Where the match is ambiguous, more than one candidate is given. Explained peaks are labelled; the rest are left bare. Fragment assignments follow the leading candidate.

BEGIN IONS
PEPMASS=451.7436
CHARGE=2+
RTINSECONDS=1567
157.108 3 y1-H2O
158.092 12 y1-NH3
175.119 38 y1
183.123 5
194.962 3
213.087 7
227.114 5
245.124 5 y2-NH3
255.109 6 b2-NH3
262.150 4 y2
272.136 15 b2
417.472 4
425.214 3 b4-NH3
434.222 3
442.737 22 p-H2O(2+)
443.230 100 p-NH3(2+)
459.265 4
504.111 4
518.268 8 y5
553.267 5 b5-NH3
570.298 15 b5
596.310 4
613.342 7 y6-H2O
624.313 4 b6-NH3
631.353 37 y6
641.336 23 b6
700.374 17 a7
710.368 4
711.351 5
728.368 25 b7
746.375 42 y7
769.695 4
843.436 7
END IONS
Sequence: RDLGQASR (99%)
Mods: none
Formula: C35H63N15O13
Matched intensity: 87%
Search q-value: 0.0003
Measured neutral mass: 901.473 Da

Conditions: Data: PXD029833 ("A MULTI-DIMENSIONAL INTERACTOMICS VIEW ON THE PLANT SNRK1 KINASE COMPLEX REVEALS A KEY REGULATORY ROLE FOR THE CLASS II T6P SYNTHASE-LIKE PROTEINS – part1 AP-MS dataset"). The sample analysed here came from Arabidopsis thaliana. The digesting enzyme was trypsin.